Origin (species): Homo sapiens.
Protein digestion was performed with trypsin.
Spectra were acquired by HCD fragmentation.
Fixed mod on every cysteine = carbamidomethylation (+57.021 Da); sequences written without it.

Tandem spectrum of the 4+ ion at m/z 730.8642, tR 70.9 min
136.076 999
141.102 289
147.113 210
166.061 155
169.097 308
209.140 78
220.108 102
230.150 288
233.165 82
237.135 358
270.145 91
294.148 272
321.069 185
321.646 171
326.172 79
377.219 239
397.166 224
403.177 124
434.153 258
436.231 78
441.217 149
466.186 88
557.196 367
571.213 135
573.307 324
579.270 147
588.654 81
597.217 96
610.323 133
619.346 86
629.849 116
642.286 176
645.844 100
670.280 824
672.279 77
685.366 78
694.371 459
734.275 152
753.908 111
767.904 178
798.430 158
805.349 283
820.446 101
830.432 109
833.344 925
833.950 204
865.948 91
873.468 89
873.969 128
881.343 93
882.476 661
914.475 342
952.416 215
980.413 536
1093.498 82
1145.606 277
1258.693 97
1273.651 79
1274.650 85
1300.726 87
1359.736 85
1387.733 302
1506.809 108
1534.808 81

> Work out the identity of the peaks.
mz,ion
136.076,Y immonium
141.102,int PA-CO
147.113,y1+
169.097,int PA
209.140,a2+
230.150,y2-CH4SO+
237.135,b2+
270.145,int PAT
294.148,y2+
321.069,int CC
326.172,int PLD
377.219,y3-CH4SO+
397.166,b3+
434.153,int CCL
441.217,y3+
557.196,b4+
571.213,int HCCL
597.217,int CCLY
619.346,y5-CH4SO+
642.286,a5+
670.280,b5+
798.430,y14-CH4SO++
805.349,a6+
830.432,y14++
833.344,b6+
833.950,y15-CH4SO++
865.948,y15++
882.476,y16-CH4SO++
914.475,y16++
952.416,a7+
980.413,b7+
1093.498,b8+
1300.726,y11-CH4SO+

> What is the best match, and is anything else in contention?
  VHCCLYFIPATGHSLRPLDIEFM(ox)K (confident)

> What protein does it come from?
Septin-9 (SEPTIN9, Q9UHD8), residues 408 to 431.

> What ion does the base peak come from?
m/z 136.076 = Y immonium; the immonium ion of tyrosine.

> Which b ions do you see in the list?
b2, b3, b4, b5, b6, b7 and b8.

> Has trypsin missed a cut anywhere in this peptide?
No, none.